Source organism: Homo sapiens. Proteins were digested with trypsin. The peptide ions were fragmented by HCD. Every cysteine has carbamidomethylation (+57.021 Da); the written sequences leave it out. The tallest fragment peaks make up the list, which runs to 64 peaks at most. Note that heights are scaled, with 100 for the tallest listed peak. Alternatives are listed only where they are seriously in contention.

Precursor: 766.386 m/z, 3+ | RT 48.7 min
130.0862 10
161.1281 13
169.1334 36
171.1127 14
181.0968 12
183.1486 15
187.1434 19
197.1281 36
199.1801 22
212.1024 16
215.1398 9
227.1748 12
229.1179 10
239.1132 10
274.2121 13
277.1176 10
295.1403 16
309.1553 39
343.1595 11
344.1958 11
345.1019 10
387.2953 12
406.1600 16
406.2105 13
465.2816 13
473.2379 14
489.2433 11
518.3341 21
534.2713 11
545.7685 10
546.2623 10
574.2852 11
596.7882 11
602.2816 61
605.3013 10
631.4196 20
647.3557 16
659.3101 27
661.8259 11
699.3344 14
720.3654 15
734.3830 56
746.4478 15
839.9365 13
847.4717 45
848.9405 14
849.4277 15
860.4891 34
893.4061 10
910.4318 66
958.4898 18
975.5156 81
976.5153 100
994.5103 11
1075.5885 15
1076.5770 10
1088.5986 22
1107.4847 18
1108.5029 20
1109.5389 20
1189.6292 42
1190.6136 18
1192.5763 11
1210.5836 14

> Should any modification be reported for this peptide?
No reportable modification.

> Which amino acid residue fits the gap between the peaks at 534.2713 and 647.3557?
A residue mass of 113.0841, that of leucine or isoleucine (L/I), matches the observed gap of 113.0844.

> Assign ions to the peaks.
y3 +QMK = 406.2105 | y4 +Q = 534.2713 | y5 +L = 647.3557 | y6 +S = 734.3830 | y7 +I = 847.4717 | y8 +E = 976.5153 | y9 +V = 1075.5885 | y10 +N = 1189.6292 | b2 +PV = 197.1281 | b3 +F = 344.1958 | b4 +E = 473.2379 | b5 +E = 602.2816 | b6 +P = 699.3344 | b8 +PN = 910.4318 | y1-NH3 = 130.0862 | y15-NH3++ = 839.9365 | b8-NH3 = 893.4061 | a2 = 169.1334 | a5 = 574.2852 | internal PN = 212.1024 | internal VE = 229.1179 | internal FE = 277.1176 | internal PPN = 309.1553 | internal NVE = 343.1595 | internal FEE = 406.1600

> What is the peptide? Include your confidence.
  PVFEEPPNPTNVEISLQQMK - 99%